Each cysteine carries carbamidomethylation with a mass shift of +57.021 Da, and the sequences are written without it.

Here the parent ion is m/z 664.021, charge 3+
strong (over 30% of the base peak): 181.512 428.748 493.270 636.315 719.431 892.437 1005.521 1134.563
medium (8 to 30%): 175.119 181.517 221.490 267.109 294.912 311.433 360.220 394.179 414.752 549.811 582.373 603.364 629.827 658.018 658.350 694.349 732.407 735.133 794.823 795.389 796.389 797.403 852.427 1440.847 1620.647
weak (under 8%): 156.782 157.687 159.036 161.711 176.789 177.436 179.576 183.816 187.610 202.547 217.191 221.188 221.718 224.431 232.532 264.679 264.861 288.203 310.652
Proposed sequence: LRQALHHEICEAMILR - almost certain, 99%
PTMs: only the fixed ones; Formula: C85H144N28O23S2; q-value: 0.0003; Protein's organism: Chlamydomonas reinhardtii; Precursor neutral mass: 1989.041 Da; Residues whose order the peaks leave open: L1-L5, A12-M13
Fragment annotation:
- y1, 175.119
- y2, 288.203
- y5, 603.364
- y6, 732.407
- y7, 892.437
- y8, 1005.521
- y9, 1134.563
- y10 2+, 636.315
- b5, 582.373
- b6, 719.431
- b6 2+, 360.220
- b7 2+, 428.748
- b8 2+, 493.270
- b9 2+, 549.811
- b10 2+, 629.827
- b11 2+, 694.349
- b13 2+, 795.389
- y14-NH3 2+, 852.427
- prec-H2O 3+, 658.018
- prec-NH3 3+, 658.350
- internal HE, 267.109

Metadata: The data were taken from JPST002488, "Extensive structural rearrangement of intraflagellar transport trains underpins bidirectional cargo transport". Material from Chlamydomonas reinhardtii was analysed. Experimental condition: strain: CC-4422 (dhc1b-3, mt+); genotype: dhc1b-3 temperature-sensitive dynein-2 heavy chain mutant; material: cilia; treatment: 34 °C for 10 hours, in situ DSSO cross-linking; medium: Tris-acetate-phosphate (TAP); extract: DSSO cross-linked peptides, size exclusion chromatography fraction; fraction: SEC B12. The proteins underwent trypsin digestion. The mass spectrometer used for acquisition was Orbitrap Eclipse.